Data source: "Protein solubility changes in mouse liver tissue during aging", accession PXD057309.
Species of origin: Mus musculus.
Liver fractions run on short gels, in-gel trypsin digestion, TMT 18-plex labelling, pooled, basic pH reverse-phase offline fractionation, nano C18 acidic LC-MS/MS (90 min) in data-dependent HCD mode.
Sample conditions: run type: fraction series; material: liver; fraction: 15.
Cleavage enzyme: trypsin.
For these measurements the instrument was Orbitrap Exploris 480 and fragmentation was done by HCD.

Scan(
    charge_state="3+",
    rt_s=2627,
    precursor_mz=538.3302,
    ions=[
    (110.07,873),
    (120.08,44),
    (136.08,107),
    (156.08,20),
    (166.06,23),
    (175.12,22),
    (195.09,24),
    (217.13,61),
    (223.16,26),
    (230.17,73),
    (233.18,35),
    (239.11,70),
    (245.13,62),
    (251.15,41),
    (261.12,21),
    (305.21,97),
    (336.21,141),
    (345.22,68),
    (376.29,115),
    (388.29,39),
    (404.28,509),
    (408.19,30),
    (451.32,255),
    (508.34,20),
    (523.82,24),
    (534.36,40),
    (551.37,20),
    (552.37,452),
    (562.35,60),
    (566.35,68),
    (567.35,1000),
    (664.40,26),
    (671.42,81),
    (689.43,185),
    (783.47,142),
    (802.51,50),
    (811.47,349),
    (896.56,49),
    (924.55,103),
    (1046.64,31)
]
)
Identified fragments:
- 451.32: y1
- 552.37: y2
- 689.43: y3
- 345.22: y3++
- 802.51: y4
- 1046.64: y6
- 523.82: y6++
- 404.28: b1
- 567.35: b2
- 664.40: b3
- 811.47: b4
- 924.55: b5
- 534.36: y2-H2O
- 671.42: y3-H2O
- 336.21: y3-H2O++
- 376.29: a1
- 783.47: a4
- 896.56: a5
- 217.13: internal PF-CO
- 223.16: internal LH-CO
- 239.11: internal HT
- 245.13: internal PF
- 251.15: internal LH
- 261.12: internal YP
- 408.19: internal YPF
- 110.07: imm(H)
- 120.08: imm(F)
- 136.08: imm(Y)
- 305.21: whole tag
Rank 1: [TMTpro]-VYPFLHTK[TMTpro]
Probability correct: 99%
Elemental formula: C66[13C]14H123N13[15N]4O17 | Precursor error: +3.3 ppm | Explained intensity: 93% | Cleavages seen: 7 of 7 | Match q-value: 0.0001 | Organism: Mus musculus | Precursor neutral mass: 1611.969 Da | Order not fixed by the main ion series: none